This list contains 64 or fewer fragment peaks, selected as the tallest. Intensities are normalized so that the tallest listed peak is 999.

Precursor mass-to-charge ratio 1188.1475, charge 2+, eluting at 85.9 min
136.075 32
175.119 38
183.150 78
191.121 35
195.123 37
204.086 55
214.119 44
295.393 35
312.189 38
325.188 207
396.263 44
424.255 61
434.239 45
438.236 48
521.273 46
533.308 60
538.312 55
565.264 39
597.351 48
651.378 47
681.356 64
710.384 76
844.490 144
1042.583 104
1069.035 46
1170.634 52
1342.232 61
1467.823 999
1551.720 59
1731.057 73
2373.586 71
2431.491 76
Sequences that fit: {"AGEPINVNIPLSGAPTPTIVWTK": "90%"}
Elemental formula: C109H175N27O32 | Theoretical neutral mass: 2374.2896 Da | Mass error: -3.9 ppm | Share of listed intensity explained: 65% | Bonds covered: 7 of 22 | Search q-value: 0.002 | Protein match: non-specific serine/threonine protein kinase (LOC409821, A0A7M7KXL5) | Protein positions: 6801-6823 | Taxon: Apis mellifera | Neutral mass: 2374.280 Da | Order not fixed by the main ion series: A1-V7, N8-I9, P10-S12, G13-A14, P15-T16, P17-I19, W21-K23
Annotated peaks: y14 1467.823; internal PIN 325.188; y7 844.490; y9 1042.583; b7 681.356; internal PINV 424.255; y4 533.308; y11 1170.634; internal PINVNI 651.378; y3 434.239; internal NV 214.119; b6-NH3 565.264; internal PTI 312.189

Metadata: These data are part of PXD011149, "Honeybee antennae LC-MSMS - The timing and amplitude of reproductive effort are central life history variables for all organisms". The sample was prepared from Apis mellifera. The study asks why honey bees selected for royal jelly production raise far more queens, focusing on sensory differences in nurse bees. Antennal proteomes of nurse bees from unselected Italian bees and royal jelly bees (3 colonies each) were compared by label-free quantification. The proteins were cleaved with trypsin. Acquisition was done on Q Exactive.